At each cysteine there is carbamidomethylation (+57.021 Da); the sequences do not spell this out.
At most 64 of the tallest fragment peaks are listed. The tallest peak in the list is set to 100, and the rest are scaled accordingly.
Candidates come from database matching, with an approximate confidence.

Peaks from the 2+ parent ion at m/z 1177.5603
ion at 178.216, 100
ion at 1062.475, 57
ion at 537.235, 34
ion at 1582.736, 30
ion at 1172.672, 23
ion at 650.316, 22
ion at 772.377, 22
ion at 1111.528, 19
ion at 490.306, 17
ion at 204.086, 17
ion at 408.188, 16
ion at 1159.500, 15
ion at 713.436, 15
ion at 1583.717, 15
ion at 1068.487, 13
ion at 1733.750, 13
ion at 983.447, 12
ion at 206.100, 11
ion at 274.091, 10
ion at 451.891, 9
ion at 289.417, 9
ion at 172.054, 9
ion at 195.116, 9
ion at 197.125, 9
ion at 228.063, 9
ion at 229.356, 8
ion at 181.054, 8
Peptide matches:
* KNGWSAQPTCIKSCDMPVFK, high, 90%
Modifications: only the fixed ones; Chemical formula: C102H160N28O30S3; Explained intensity: 21%; Bond coverage: 5 of 19; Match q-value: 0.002; Neutral mass: 2353.106 Da; Order not shown by the fragments: K1-Q7, P8-I11, S13-D15, P17-K20
Interpreted peaks:
ion at 178.216, 100 = ?
ion at 1062.475, 57 = ?
ion at 537.235, 34 = ?
ion at 1582.736, 30 = y13
ion at 1172.672, 23 = ?
ion at 650.316, 22 = ?
ion at 772.377, 22 = b7
ion at 1111.528, 19 = y9
ion at 490.306, 17 = y4
ion at 204.086, 17 = ?
ion at 408.188, 16 = ?
ion at 1159.500, 15 = ?
ion at 713.436, 15 = ?
ion at 1583.717, 15 = ?
ion at 1068.487, 13 = ?
ion at 1733.750, 13 = b15
ion at 983.447, 12 = y8
ion at 206.100, 11 = ?
ion at 274.091, 10 = ?
ion at 451.891, 9 = ?
ion at 289.417, 9 = ?
ion at 172.054, 9 = ?
ion at 195.116, 9 = ?
ion at 197.125, 9 = ?
ion at 228.063, 9 = ?
ion at 229.356, 8 = ?
ion at 181.054, 8 = ?

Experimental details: Taxonomy: Macaca mulatta. Conditions of this sample: material: depleted plasma; health: cortical injury of primary motor cortex; time: 14 days after injury (before second infusion). The enzyme used for digestion was trypsin. Acquisition details: instrument Orbitrap Fusion Lumos, fragmentation HCD.